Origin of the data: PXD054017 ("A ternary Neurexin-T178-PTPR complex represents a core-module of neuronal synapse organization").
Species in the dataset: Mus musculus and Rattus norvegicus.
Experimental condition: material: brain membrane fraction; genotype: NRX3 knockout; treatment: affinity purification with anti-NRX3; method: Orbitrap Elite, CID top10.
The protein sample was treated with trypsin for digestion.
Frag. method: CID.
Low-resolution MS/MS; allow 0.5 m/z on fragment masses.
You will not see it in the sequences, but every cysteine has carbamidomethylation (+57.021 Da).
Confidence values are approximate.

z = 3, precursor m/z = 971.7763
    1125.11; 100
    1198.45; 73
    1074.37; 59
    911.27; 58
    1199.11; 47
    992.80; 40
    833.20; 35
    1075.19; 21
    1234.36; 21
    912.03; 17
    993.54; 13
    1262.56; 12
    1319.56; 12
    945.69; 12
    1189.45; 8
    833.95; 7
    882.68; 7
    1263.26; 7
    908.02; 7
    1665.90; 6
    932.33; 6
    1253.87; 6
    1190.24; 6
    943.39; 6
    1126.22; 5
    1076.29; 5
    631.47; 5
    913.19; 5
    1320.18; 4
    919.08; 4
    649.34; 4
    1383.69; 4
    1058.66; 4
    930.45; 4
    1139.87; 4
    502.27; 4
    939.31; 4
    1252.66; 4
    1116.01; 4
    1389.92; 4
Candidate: FENGAFTYYGVPAIMTSACSDNDVRK [strong, 90%]
PTMs: only the fixed ones
Precursor mass error: -1.3 ppm
Observed mass: 2912.307 Da
Explained peaks: 631.47 -> y5, 993.54 -> y8 +CSD, 1252.66 -> y11 +TSA, 882.68 -> y16^2, 911.27 -> y17^2 +G, 992.80 -> y18^2 +Y, 1074.37 -> y19^2 +Y, 1198.45 -> y21^2 +FT, 1262.56 -> y23^2 +GA, 1319.56 -> y24^2 +N, 930.45 -> b8, 1199.11 -> b22^2, 502.27 -> b5-NH3, 649.34 -> b6-NH3, 833.20 -> y15^2 or y7, 1189.45 -> y21-H2O^2 or y21-NH3^2